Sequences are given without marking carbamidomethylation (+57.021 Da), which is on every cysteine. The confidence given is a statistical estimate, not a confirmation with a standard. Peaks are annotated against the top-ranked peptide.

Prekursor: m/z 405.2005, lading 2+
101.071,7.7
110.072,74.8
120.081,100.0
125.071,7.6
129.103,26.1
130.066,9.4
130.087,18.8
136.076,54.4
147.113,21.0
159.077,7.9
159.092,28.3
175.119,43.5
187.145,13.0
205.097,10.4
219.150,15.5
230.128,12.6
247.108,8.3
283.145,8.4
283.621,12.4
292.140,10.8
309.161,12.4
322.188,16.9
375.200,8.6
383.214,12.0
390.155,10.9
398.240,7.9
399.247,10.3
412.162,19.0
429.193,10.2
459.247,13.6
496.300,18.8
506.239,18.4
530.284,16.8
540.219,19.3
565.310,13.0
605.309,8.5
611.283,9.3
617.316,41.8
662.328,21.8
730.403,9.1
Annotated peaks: 175.119 (y1); 375.200 (y3); 605.309 (y5); 662.328 (y6); 205.097 (b2); 506.239 (b5); 120.081 (imm. F)
Call: FGVMAER
Posterior probability: 0.99
Molecular formula: C35H56N10O10S
Calculated mass: 808.3902 Da
Precursor error: -4.6 ppm
From protein: Leucine rich pentatricopeptide repeat containing (LRPPRC, A0A8V0ZKH6)
Position in protein: 1261-1267
Neutral mass: 808.386 Da
Order not fixed by the main ion series: V3-M4

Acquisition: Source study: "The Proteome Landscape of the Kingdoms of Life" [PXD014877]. Proteins were proteolysed with trypsin. Which instrument and fragmentation? Q Exactive and HCD.